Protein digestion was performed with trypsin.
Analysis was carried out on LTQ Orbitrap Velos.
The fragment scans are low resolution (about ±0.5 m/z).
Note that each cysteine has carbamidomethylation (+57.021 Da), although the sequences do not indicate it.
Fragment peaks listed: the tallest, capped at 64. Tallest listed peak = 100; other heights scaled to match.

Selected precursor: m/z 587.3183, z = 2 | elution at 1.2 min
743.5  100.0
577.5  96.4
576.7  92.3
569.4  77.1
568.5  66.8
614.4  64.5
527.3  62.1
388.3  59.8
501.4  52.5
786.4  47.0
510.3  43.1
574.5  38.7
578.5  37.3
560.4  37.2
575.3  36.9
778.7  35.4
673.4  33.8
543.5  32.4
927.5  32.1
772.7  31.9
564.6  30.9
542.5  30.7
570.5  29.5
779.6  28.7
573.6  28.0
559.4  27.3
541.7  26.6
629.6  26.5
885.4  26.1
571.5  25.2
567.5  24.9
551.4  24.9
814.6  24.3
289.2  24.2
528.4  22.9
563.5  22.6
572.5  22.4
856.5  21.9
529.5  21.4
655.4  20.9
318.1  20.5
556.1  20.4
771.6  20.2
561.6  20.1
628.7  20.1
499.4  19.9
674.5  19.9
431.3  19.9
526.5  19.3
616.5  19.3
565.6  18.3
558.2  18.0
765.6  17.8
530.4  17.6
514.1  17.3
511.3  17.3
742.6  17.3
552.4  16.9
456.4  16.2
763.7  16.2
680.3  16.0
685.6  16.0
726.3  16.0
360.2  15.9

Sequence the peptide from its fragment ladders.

Given a precursor m/z of 587.3183 and a charge of 2+, the neutral mass equals 1172.622 Da.

Beginning at water plus a proton (19.018), read the y ions from the C-terminus:
y2 289.2: +270.2 = possibly N + R (order not shown)
y3 388.3: +99.1 = V
y4 501.4: +113.1 = L/I
y5 614.4: +113.0 = L/I
y6 743.5: +129.1 = E
y7 856.5: +113.0 = L/I
y8 927.5: +71.0 = A
From the last y ion up to MH+: 246.1 = possibly D + M, or F + V, or M(+15.99) + V (order not shown)

The b series goes from the N-terminus, and its starting value is a proton (1.007):
b ion 318.1: +317.1 = possibly M + W (order not shown)
b ion 431.3: +113.2 = L/I
b ion 560.4: +129.1 = E
b ion 673.4: +113.0 = L/I
b ion 786.4: +113.0 = L/I
b ion 885.4: +99.0 = V
(MH+ - H2O) less the final b ion: 270.2 = possibly N + R (order not shown)

Combined: [246.1]ALELLV[270.2]. These steps give only the mass of each gap. L is written for L/I.

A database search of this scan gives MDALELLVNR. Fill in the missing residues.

246.1 Da is MD, whose residues add up to 246.067.
270.2 Da is NR, whose residues add up to 270.144.
Peptide mass: 1172.622 Da (calculated).

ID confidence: 0.99
Peaks accounted for:
m/z 743.5: y6
m/z 614.4: y5
m/z 388.3: y3
m/z 501.4: y4
m/z 786.4: b7
m/z 560.4: b5
m/z 673.4: b6
m/z 927.5: y8
m/z 885.4: b8
m/z 289.2: y2
m/z 856.5: y7
m/z 655.4: b6-H2O
m/z 318.1: b3
m/z 431.3: b4